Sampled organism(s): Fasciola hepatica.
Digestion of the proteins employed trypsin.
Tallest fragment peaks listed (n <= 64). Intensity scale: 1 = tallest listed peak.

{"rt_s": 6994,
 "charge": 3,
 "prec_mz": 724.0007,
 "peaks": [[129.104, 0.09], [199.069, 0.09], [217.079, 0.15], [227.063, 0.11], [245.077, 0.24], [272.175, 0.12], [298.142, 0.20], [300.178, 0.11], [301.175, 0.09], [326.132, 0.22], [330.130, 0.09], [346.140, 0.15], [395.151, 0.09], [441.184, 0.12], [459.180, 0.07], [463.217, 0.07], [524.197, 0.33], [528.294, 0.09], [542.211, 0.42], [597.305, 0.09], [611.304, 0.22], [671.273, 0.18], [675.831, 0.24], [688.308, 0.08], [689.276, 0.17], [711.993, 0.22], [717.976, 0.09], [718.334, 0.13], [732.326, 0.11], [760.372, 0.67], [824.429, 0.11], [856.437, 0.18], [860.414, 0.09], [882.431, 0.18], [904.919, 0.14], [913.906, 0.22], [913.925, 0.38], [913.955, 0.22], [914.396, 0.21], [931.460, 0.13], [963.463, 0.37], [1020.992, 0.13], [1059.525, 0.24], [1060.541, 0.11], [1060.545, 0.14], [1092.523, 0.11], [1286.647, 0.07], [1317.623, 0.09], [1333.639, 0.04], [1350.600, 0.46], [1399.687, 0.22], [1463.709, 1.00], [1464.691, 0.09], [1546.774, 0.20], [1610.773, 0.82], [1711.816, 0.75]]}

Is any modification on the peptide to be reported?
Reportable modification: yes; oxidation on M14.

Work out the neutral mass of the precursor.
Using (m/z − 1.00728) × 3, the mass is 2168.980 Da.

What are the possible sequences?
EDVDTFIEELREEM(ox)EAAK
ID confidence: 99%

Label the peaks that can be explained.
* 1463.709 = y(12)
* 1610.773 = y(13)
* 1711.816 = y(14)
* 1350.600 = y(11)
* 542.211 = b(5)-18
* 913.925 = y(15)^2
* 963.463 = y(16)^2
* 245.077 = b(2)
* 326.132 = b(3)-18
* 611.304 = y(10)^2
* 1546.774 = y(13)-64
* 689.276 = b(6)-18
* 217.079 = a(2)
* 904.919 = y(15)-18^2
* 931.460 = y(16)-64^2
* 718.334 = prec-17^3
* 1020.992 = y(17)^2
* 227.063 = b(2)-18
* 1092.523 = y(9)
* 129.104 = y(1)-18
* 330.130 = int(DVD)
* 463.217 = int(VDTF)
* 459.180 = b(4)

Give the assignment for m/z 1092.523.
The annotation at m/z 1092.523 is y(9), which stands for the last 9 residues (LREEMEAAK), charge 1+.

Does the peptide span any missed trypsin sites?
Yes, 1; the enzyme did not cut after R11.

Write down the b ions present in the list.
b2 and b4.

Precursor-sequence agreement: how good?
The expected m/z is 724.0001, making the error +0.9 ppm.